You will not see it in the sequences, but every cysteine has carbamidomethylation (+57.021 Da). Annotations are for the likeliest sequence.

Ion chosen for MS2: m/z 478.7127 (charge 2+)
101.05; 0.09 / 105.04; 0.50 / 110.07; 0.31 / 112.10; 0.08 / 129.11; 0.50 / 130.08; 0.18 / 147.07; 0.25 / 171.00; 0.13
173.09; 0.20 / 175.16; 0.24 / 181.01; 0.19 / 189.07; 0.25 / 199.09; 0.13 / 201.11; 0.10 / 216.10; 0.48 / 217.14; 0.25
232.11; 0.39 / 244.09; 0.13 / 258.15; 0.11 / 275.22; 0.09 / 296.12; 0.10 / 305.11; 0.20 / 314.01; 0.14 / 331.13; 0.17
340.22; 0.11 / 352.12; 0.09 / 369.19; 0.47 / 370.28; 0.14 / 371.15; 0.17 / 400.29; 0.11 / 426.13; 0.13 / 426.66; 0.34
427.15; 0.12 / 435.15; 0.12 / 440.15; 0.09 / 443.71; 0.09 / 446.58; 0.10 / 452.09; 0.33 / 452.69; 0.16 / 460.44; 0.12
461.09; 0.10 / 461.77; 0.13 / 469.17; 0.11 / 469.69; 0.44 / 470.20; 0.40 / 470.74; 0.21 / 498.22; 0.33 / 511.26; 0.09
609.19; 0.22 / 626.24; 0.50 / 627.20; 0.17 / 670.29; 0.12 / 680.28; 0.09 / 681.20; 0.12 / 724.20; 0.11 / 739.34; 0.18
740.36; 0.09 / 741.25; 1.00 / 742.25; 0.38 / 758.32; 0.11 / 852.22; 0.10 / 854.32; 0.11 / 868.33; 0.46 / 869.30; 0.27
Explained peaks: 175.16 is y1 +R, 232.11 is y2 +G, 369.19 is y3 +H, 498.22 is y4 +E, 626.24 is y5 +Q, 741.25 is y6 +D, 371.15 is y6^2, 435.15 is y7^2 +Q, 216.10 is b2 +SQ, 331.13 is b3 +D, 352.12 is y3-NH3, 199.09 is b2-NH3, 469.69 is precursor-H2O^2, 110.07 is imm. H, 370.28 is y3 iso1, 627.20 is y5 iso1, 742.25 is y6 iso1
First choice: SQDQEHGR (99%)
PTMs: none
Calculated monoisotopic mass: 955.4108 Da
Error: +0.1 ppm
Intensity explained: 40%
Cleavages seen: 7 of 7
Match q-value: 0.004
Protein: Semenogelin-2 (SEMG2, Q02383)
Location: 274-281
Species: Homo sapiens
Measured neutral mass: 955.411 Da
Termini: one end was not made by the enzyme

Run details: Sample species: Homo sapiens. Recorded for this sample: material: cervical cytology cells (ThinPrep liquid-based sample); method: Orbitrap Fusion Lumos, DDA. The protease here was trypsin. The fragment scans are low resolution (about ±0.5 m/z).